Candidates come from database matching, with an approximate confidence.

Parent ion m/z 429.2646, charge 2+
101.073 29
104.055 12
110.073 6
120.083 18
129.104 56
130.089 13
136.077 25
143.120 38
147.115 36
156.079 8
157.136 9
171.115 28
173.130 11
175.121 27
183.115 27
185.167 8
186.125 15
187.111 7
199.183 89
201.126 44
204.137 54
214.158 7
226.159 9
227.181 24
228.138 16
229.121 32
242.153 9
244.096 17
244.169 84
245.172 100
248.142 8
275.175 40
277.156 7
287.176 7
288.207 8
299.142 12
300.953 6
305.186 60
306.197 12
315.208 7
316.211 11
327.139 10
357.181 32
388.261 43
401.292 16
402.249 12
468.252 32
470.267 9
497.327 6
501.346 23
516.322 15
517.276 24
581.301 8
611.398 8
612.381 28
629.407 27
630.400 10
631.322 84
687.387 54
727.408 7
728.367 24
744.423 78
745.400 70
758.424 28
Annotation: 147.115 y1 +K, 204.137 y2 +G, 275.175 y3 +A, 388.261 y4 +L, 501.346 y5 +I, 629.407 y6 +Q, 315.208 y6++, 229.121 b2 +LD, 357.181 b3 +Q, 470.267 b4 +I, 129.104 y1-H2O, 130.089 y1-NH3, 186.125 y2-H2O, 187.111 y2-NH3, 612.381 y6-NH3, 727.408 y7-NH3, 201.126 a2, 242.153 int LAG, 101.073 imm. Q
Candidates, best first:
1. LDQILAGK | 0.99
Modified residues: none
Calculated mass: 856.5018 Da
Bond coverage: 6 of 7
Measured neutral mass: 856.515 Da
Order not shown by the fragments: L1-D2

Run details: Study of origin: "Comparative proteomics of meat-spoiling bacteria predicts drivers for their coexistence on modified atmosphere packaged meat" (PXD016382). The sample: material: bacterial cells; medium: meat simulation medium; time: exponential growth phase. The peptides come from proteins digested with trypsin. These are HCD spectra acquired on Q Exactive HF-X.